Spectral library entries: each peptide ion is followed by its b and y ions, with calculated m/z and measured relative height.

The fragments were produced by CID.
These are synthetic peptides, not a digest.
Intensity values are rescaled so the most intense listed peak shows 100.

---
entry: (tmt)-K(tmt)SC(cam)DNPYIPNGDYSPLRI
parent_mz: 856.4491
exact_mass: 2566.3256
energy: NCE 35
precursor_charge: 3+
mz: [1131.579,718.884,662.342,475.263,748.435,532.284,910.456,580.810,566.293,1436.761,824.432,1063.561,1244.663,1618.822,949.518,920.484,1034.526,1035.504,585.372,1504.779,498.340,834.491,863.462,1323.677,587.428,622.835,767.410,1407.727,417.749,752.893,991.988]
intensity: [100,97,66,43,27,22,21,20,10,10,9,9,8,7,6,5,5,5,4,4,3,3,3,3,2,2,2,2,1,1,1]
ann: ["y10","b8^2","b7^2","b4^2","y6","b5^2","b12^2","b6^2","y10^2","b8","b10^2","b5","y11","y14","b4","y8","y9","b14^2","y5","y13","y4","b3","y7","b7","b1","y11^2","b9^2","y12","b3^2","y13^2","b13^2"]

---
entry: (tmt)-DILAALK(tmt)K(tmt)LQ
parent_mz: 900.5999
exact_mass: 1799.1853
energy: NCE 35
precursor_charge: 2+
mz: [827.565,771.023,728.505,826.524,713.440,571.365,1158.797,642.402,1229.835,345.197,1087.760,458.281,974.676,1183.781,1342.919,1456.003,617.418,671.963,544.384,615.421,579.902,592.394,1654.123,1541.039]
intensity: [100,78,50,29,24,20,20,19,19,18,12,11,10,10,8,8,7,7,5,5,4,2,2,1]
ann: ["b9^2","b8^2","y9^2","b6","b5","b3","y6","b4","y7","b1","y5","b2","y4","b7","y8","y9","y3","y8^2","y5^2","y7^2","y6^2","b7^2","b9","b8"]

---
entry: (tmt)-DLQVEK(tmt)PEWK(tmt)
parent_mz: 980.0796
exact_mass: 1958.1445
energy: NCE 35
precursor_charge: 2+
mz: [807.985,788.450,1171.709,1145.708,814.451,562.355,586.340,1397.804,1274.751,685.408,1373.819,573.358,376.276,1614.962,345.197,699.406,1583.883,458.281,687.413,792.445,1501.878,751.443,637.879,634.884,691.398,1268.761]
intensity: [100,69,50,34,31,27,27,23,22,16,16,15,9,9,7,7,7,6,6,5,5,4,3,2,2,1]
ann: ["y9^2","y4","b6","y5","b5","y2","b3","b8","y6","b4","y7","y5^2","y1","y9","b1","b8^2","b9","b2","y7^2","b9^2","y8","y8^2","y6^2","b7^2","y3","b7"]

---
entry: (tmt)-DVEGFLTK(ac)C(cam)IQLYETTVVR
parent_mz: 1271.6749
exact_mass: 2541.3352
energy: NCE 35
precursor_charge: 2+
mz: [890.482,1381.714,1652.868,777.398,1551.820,1970.042,867.457,1221.684,1765.952,1108.600,573.308,1675.893,1434.750,991.530,1321.666,630.330,1161.635,1562.809,980.541,1838.956,1913.020,704.394,1967.999,575.351,838.450,444.266,611.346,776.414,474.303,1135.085,1085.551,919.982,661.337,717.879,985.524,1035.027]
intensity: [100,93,87,77,59,58,57,48,46,45,40,39,38,36,36,35,32,30,29,23,23,21,19,18,17,11,10,10,9,8,5,4,3,3,1,1]
ann: ["b6","y11","y13","b5","y12","y16","y7","y10","y14","y9","b3","b12","b10","b7","b9","b4","b8","b11","y8","b13","y15","y6","b14","y5","b12^2","b2","y10^2","y12^2","y4","b17^2","b16^2","b13^2","b9^2","b10^2","y16^2","b15^2"]

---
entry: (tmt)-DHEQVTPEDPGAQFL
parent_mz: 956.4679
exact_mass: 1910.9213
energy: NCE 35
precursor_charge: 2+
mz: [1280.596,632.340,939.473,817.386,838.426,973.463,890.921,1165.569,1074.510,753.357,739.357,640.801,747.367,1505.707,345.197,876.410,611.299,482.256,717.839,1567.739,1173.579]
intensity: [100,62,42,30,23,23,19,15,12,9,7,6,6,5,4,4,3,2,2,2,1]
ann: ["b9","y6","b6","b13^2","b5","y9","b14^2","b8","y10","b12^2","b4","b9^2","y7","b12","b1","y8","b3","b2","b11^2","y14","y11"]

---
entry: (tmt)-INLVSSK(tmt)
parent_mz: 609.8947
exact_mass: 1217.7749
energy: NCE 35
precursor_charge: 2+
mz: [550.340,876.535,669.450,570.381,649.408,343.254,376.276,457.297,762.492,463.308,756.482,843.514]
intensity: [100,97,64,63,63,52,43,41,29,26,20,16]
ann: ["y3","y6","b4","b3","y4","b1","y1","b2","y5","y2","b5","b6"]

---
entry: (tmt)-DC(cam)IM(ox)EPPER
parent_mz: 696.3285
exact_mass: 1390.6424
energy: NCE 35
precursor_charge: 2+
mz: [498.267,894.390,345.197,618.312,505.228,765.347,1047.460]
intensity: [100,50,8,8,4,4,4]
ann: ["y4","b5","b1","b3","b2","b4","y8"]

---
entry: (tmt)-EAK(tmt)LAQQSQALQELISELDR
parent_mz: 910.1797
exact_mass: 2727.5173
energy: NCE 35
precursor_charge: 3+
mz: [757.441,721.922,942.533,813.983,878.012,1286.695,999.075,1277.710,1102.574,614.377,619.305,974.515,1215.658,657.893,845.473,1055.617,732.389,550.347,1099.688,1185.663,486.318,1501.786,1414.754,707.880,900.592,450.800,643.851,787.508,403.230,971.629,394.258,532.273,1150.145,1227.746,359.213,1220.197,1442.837,879.455,1163.655,1513.874,430.250,1626.958,1757.903,1828.940,1314.778,1629.844,1942.024,815.426]
intensity: [100,78,69,62,59,52,49,43,40,38,38,36,36,32,29,27,22,19,18,16,15,13,11,10,9,8,8,8,7,7,6,6,6,6,5,5,5,4,4,4,3,3,3,3,2,2,2,1]
ann: ["b10^2","b9^2","b13^2","b11^2","b12^2","y11","b14^2","b19^2","y9","b7^2","y5","y8","y10","b8^2","y7","b15^2","y6","b6^2","b6","y19^2","b5^2","y13","y12","y12^2","b4","b4^2","y11^2","b3","y3","b5","b3^2","y4","y18^2","b7","b1","b18^2","b9","y15^2","b17^2","b10","b2","b11","y15","y16","b8","y14","y17","y14^2"]

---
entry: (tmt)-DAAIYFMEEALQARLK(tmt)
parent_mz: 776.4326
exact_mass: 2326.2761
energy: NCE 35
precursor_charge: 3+
mz: [864.471,514.843,921.013,992.050,910.487,489.360,600.355,376.276,763.419,487.271,579.364,919.969,956.532,957.641,345.197,709.405,1041.528,844.557,1299.613,716.498,976.511,416.234,1170.570,645.461,1028.678,1157.720,782.940,1286.763,1370.650,1417.803,643.885,1564.872,479.324,1483.734,1727.935,323.234,358.753,422.782]
intensity: [100,80,77,75,66,64,64,61,61,59,55,50,43,41,34,32,32,25,25,23,23,20,18,16,16,11,9,9,9,9,7,7,5,5,5,2,2,2]
ann: ["y12^2","y7^2","y13^2","y15^2","b6","y2","b4","y1","b5","b3","y8^2","b14^2","y14^2","y6","b1","y10^2","b7","y5","b9","y4","b15^2","b2","b8","y3","y7","y8","y11^2","y9","b10","y10","y9^2","y11","y6^2","b11","y12","y3^2","y4^2","y5^2"]